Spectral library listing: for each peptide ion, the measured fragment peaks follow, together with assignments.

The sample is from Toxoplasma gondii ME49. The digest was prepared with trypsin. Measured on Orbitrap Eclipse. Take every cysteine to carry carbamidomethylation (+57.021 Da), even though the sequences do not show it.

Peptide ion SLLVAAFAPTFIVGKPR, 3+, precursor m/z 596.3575
1. [110.070, 2]
2. [115.086, 2]
3. [118.276, 2]
4. [120.080, 21] "imm. F"
5. [129.101, 5]
6. [136.075, 5]
7. [142.660, 2]
8. [159.091, 3]
9. [171.112, 7] "internal VA"
10. [173.128, 41] "a2"
11. [175.118, 4] "y1"
12. [185.164, 13] "internal LV-28"
13. [191.117, 8] "internal AF-28"
14. [199.107, 3] "internal PT"
15. [201.123, 43] "b2"
16. [213.160, 8] "internal LV"
17. [219.112, 9] "internal AF"
18. [234.124, 3]
19. [242.149, 8] "internal VAA"
20. [245.128, 5]
21. [269.187, 5]
22. [272.172, 4] "y2"
23. [284.196, 4] "internal LVA"
24. [290.150, 27] "internal AAF"
25. [314.207, 31] "b3"
26. [346.179, 5] "internal PTF"
27. [361.186, 8] "internal AAFA"
28. [389.220, 4] "internal VAAF"
29. [413.278, 3] "b4"
30. [437.218, 3]
31. [457.286, 14] "y4"
32. [460.251, 3]
33. [507.809, 50] "y9^2"
34. [543.326, 17] "y10^2"
35. [556.356, 16] "y5"
36. [616.863, 10] "y11^2"
37. [652.380, 10] "y12^2"
38. [669.440, 13] "y6"
39. [687.900, 12] "y13^2"
40. [737.433, 7] "y14^2"
41. [816.510, 13] "y7"
42. [902.522, 8]
43. [903.521, 8]
44. [917.552, 13] "y8"
45. [1014.610, 100] "y9"
46. [1085.645, 20] "y10"
47. [1232.718, 11] "y11"
Confidence: 99%

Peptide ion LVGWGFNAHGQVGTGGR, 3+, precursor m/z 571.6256
1. [102.055, 7]
2. [110.071, 20] "imm. H"
3. [120.080, 23] "imm. F"
4. [129.102, 18]
5. [130.064, 11]
6. [136.039, 11]
7. [136.075, 26]
8. [143.118, 9]
9. [147.112, 14]
10. [154.050, 14]
11. [157.133, 17]
12. [159.077, 8] "internal GT"
13. [159.091, 18] "imm. W"
14. [171.149, 35]
15. [175.119, 20] "y1"
16. [185.128, 17]
17. [185.165, 64] "a2"
18. [187.072, 9]
19. [187.144, 11]
20. [197.130, 8]
21. [199.106, 9]
22. [199.144, 10]
23. [213.160, 19] "b2"
24. [215.138, 9]
25. [235.076, 21]
26. [241.192, 11]
27. [246.183, 8]
28. [286.638, 9]
29. [300.157, 19]
30. [301.190, 9]
31. [314.172, 14]
32. [341.218, 15]
33. [434.724, 22] "y9^2"
34. [447.232, 23] "y5"
35. [485.302, 15]
36. [501.310, 11]
37. [527.265, 12] "y11^2"
38. [546.304, 11] "y6"
39. [600.795, 16] "y12^2"
40. [608.321, 13]
41. [629.307, 50] "y13^2"
42. [656.362, 14]
43. [671.408, 21]
44. [672.415, 32]
45. [674.353, 15] "y7"
46. [688.332, 12]
47. [699.432, 16]
48. [700.452, 12]
49. [701.444, 18]
50. [731.381, 63] "y8"
51. [742.344, 21] "y15-17^2"
52. [750.861, 100] "y15^2"
53. [771.476, 16]
54. [798.520, 17]
55. [799.516, 31]
56. [858.471, 20]
57. [868.439, 42] "y9"
58. [874.393, 31]
59. [939.471, 15] "y10"
60. [957.541, 22]
61. [971.540, 12]
62. [1053.521, 16] "y11"
63. [1054.506, 12]
64. [1432.314, 11]
Confidence: 99%

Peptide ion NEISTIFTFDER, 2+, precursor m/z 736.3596
1. [110.070, 21]
2. [118.030, 15]
3. [120.081, 76] "imm. F"
4. [129.102, 79]
5. [133.061, 31]
6. [136.075, 26]
7. [159.076, 19]
8. [169.098, 21]
9. [175.120, 28] "y1"
10. [178.163, 21]
11. [185.093, 24]
12. [185.165, 34]
13. [199.109, 26]
14. [201.123, 29]
15. [213.160, 33]
16. [216.098, 33] "a2"
17. [227.103, 47]
18. [244.093, 59] "b2"
19. [304.161, 41] "y2"
20. [357.177, 39] "b3"
21. [566.366, 90]
22. [590.248, 27]
23. [636.995, 26]
24. [660.011, 38]
25. [814.379, 69] "y6"
26. [926.448, 26]
27. [927.461, 34] "y7"
28. [974.574, 29]
29. [998.503, 29]
30. [1107.517, 26]
31. [1115.540, 100] "y9"
32. [1228.646, 44]
Confidence: 99%

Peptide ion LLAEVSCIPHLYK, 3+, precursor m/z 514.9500
1. [101.071, 7]
2. [102.054, 8] "imm. E"
3. [110.071, 8] "imm. H"
4. [120.080, 32]
5. [129.066, 7]
6. [129.101, 14] "y1-18"
7. [130.086, 9] "y1-17"
8. [133.042, 24] "imm. C(cam)"
9. [136.075, 9] "imm. Y"
10. [147.113, 15] "y1"
11. [157.133, 16]
12. [159.091, 8]
13. [173.092, 19]
14. [175.119, 23]
15. [185.128, 18]
16. [187.143, 13]
17. [197.129, 7]
18. [199.180, 50] "a2"
19. [201.086, 30]
20. [201.123, 13]
21. [215.139, 17]
22. [227.175, 18] "b2"
23. [233.164, 10]
24. [235.119, 15]
25. [243.133, 7]
26. [248.069, 8]
27. [249.123, 7]
28. [289.163, 7]
29. [314.172, 6] "internal LAE"
30. [322.187, 8]
31. [338.209, 6]
32. [377.246, 10]
33. [402.247, 10]
34. [423.262, 7] "y3"
35. [435.272, 32]
36. [473.283, 13]
37. [476.259, 7]
38. [504.257, 17]
39. [509.264, 8] "y8^2"
40. [511.270, 8] "internal PHLY"
41. [550.300, 17]
42. [560.319, 7] "y4"
43. [588.307, 11]
44. [605.304, 19]
45. [633.299, 100]
46. [637.331, 66]
47. [638.344, 9]
48. [657.372, 73] "y5"
49. [664.814, 7]
50. [685.323, 8]
51. [688.345, 14]
52. [702.351, 23]
53. [703.365, 10]
54. [708.350, 7]
55. [718.387, 11]
56. [746.385, 33]
57. [770.455, 13] "y6"
58. [773.390, 11] "b7"
59. [797.361, 45]
60. [844.531, 10]
61. [886.471, 11] "b8"
62. [930.486, 14] "y7"
63. [1017.520, 47] "y8"
64. [1116.589, 17] "y9"
Confidence: 99%

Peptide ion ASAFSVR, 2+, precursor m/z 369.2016
1. [70.065, 6]
2. [72.081, 59] "imm. V"
3. [83.060, 17]
4. [84.044, 4]
5. [84.081, 5]
6. [86.060, 3]
7. [86.096, 12]
8. [87.055, 4]
9. [101.071, 5]
10. [112.087, 3] "imm. R-17"
11. [113.071, 18]
12. [115.087, 3]
13. [120.081, 58] "imm. F"
14. [129.102, 8]
15. [130.086, 3]
16. [131.081, 64] "a2"
17. [136.076, 12]
18. [141.066, 17] "b2-18"
19. [142.097, 3]
20. [147.113, 5]
21. [158.092, 11] "y1-17"
22. [159.076, 30] "b2"
23. [159.113, 16] "internal SV-28"
24. [167.081, 7]
25. [173.129, 8]
26. [175.119, 48] "y1"
27. [187.108, 13] "internal SV"
28. [191.118, 17] "internal AF-28"
29. [201.124, 5]
30. [212.103, 15] "b3-18"
31. [219.113, 9] "internal AF"
32. [219.149, 6]
33. [235.107, 5] "internal FS"
34. [242.150, 5]
35. [246.156, 3]
36. [254.648, 4] "y4^2"
37. [257.161, 13] "y2-17"
38. [264.134, 3]
39. [274.188, 10] "y2"
40. [276.167, 18]
41. [288.135, 7] "internal SAF-18"
42. [306.145, 7] "internal SAF"
43. [310.176, 15]
44. [316.167, 3]
45. [326.183, 3]
46. [329.182, 9]
47. [344.193, 12] "y3-17"
48. [361.220, 64] "y3"
49. [375.167, 3]
50. [420.225, 7]
51. [421.209, 10]
52. [438.234, 5]
53. [445.295, 4]
54. [490.274, 7] "y4-18"
55. [491.263, 13] "y4-17"
56. [508.288, 100] "y4"
57. [551.318, 4]
58. [561.319, 3] "y5-18"
59. [574.339, 3]
60. [579.325, 91] "y5"
61. [638.346, 20]
62. [648.346, 9] "y6-18"
63. [666.356, 45] "y6"
64. [676.344, 6]
Confidence: 99%

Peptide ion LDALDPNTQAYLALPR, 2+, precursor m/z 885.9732
1. [129.102, 1]
2. [157.133, 3] "internal AL-28"
3. [175.119, 3] "y1"
4. [183.114, 2]
5. [185.093, 1]
6. [185.128, 2] "internal AL"
7. [187.072, 2] "internal DA"
8. [199.180, 1]
9. [201.123, 4] "a2"
10. [212.103, 4] "internal PN"
11. [229.118, 21] "b2"
12. [254.154, 1]
13. [255.145, 2] "y2-17"
14. [272.171, 11] "y2"
15. [282.147, 2] "b3-18"
16. [300.156, 31] "b3"
17. [313.151, 3] "internal PNT"
18. [344.148, 2]
19. [367.236, 3]
20. [385.253, 10] "y3"
21. [415.184, 7] "internal DALD"
22. [423.195, 1]
23. [441.212, 2] "internal PNTQ"
24. [456.293, 6] "y4"
25. [512.245, 3] "internal PNTQA"
26. [528.268, 4] "b5"
27. [569.378, 7] "y5"
28. [609.250, 1]
29. [613.336, 3] "y11-18^2"
30. [613.830, 3] "y11-17^2"
31. [622.346, 10] "y11^2"
32. [658.282, 1]
33. [671.346, 1] "y12-17^2"
34. [675.316, 1]
35. [729.431, 1]
36. [732.442, 10] "y6"
37. [770.370, 2]
38. [803.480, 14] "y7"
39. [831.433, 1]
40. [931.538, 11] "y8"
41. [972.523, 2]
42. [974.453, 1]
43. [1032.584, 13] "y9"
44. [1041.579, 1]
45. [1087.536, 1]
46. [1129.596, 1] "y10-17"
47. [1146.627, 7] "y10"
48. [1199.636, 1]
49. [1213.655, 1]
50. [1225.654, 1]
51. [1226.656, 6] "y11-17"
52. [1243.680, 100] "y11"
53. [1340.708, 1] "y12-18"
54. [1341.675, 2] "y12-17"
55. [1358.706, 28] "y12"
56. [1359.729, 1]
57. [1471.789, 4] "y13"
Confidence: 99%